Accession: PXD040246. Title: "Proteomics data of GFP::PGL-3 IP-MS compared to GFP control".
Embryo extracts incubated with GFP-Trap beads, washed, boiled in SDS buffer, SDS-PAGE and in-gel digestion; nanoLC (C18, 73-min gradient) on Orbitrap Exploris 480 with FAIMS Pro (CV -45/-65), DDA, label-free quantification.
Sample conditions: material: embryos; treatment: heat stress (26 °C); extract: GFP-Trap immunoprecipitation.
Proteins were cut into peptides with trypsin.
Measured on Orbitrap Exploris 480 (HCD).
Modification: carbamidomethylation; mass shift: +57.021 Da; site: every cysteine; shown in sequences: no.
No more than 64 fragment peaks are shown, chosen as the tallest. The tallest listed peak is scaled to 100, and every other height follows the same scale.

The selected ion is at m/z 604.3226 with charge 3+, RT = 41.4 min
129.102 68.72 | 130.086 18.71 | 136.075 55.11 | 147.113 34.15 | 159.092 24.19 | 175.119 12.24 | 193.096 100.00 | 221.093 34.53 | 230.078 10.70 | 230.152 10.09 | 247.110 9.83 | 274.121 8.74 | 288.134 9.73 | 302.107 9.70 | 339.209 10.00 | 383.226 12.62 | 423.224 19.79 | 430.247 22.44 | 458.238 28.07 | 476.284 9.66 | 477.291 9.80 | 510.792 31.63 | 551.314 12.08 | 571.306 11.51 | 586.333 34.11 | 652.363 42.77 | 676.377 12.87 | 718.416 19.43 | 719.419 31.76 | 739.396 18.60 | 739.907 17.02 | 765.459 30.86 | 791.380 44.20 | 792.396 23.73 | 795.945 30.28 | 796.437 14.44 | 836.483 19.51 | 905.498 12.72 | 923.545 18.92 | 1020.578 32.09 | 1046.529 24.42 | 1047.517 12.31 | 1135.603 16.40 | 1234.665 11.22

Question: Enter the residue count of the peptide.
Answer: 16 residues.

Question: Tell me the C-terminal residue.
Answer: Residue: lysine (K).

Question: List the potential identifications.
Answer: GYLDKVDPSAITKFEK (prob. 0.99)

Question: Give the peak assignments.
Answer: 129.102 (y1-H2O) | 130.086 (y1-NH3) | 136.075 (imm(Y)) | 147.113 (y1) | 193.096 (a2) | 221.093 (b2) | 230.152 (TK internal) | 383.226 (y6++) | 423.224 (y3) | 510.792 (y9++) | 551.314 (y4) | 571.306 (b11-H2O++) | 652.363 (y5) | 676.377 (b6) | 739.396 (y13++) | 765.459 (y6) | 791.380 (b7) | 795.945 (y14++) | 836.483 (y7) | 905.498 (y8-H2O) | 1020.578 (y9) | 1046.529 (b10) | 1135.603 (y10) | 1234.665 (y11)

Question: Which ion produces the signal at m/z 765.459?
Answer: m/z 765.459 is assigned as y6, that is, the last 6 residues (ITKFEK), charge 1+.

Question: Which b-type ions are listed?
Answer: b2, b6, b7 and b10.

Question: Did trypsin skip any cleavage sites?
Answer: 2, namely after K5 and K13.